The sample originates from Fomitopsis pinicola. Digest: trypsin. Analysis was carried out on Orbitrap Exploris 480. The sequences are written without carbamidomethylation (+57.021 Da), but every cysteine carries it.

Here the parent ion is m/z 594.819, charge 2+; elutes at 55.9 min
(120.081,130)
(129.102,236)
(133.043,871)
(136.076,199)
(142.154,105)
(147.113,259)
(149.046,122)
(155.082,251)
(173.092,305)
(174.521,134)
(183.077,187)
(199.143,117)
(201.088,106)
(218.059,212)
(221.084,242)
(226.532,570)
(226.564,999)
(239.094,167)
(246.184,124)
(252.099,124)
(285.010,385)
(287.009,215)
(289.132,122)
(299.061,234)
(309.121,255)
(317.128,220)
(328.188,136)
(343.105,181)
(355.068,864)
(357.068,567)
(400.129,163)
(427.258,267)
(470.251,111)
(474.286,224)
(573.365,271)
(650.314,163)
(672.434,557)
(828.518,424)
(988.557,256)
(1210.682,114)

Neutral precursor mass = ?
First m/z − 1.00728, then × 2: 1187.623 Da.

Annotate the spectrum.
147.113 y1, 246.184 y2, 573.365 y5, 672.434 y6, 828.518 y8, 988.557 y9, 201.088 b2, 129.102 y1-H2O, 183.077 b2-H2O, 343.105 b3-H2O, 400.129 b4-H2O, 173.092 a2, 317.128 CGV internal, 328.188 VDL internal, 427.258 VVDL internal, 133.043 imm. C(cam)

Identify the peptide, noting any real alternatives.
EACGVVVDLVK
ID confidence: 99%
Other possibilities: none found

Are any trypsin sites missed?
No, none.

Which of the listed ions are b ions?
b2.

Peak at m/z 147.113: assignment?
What appears at m/z 147.113 is y1, namely the last residue (K), charge 1+.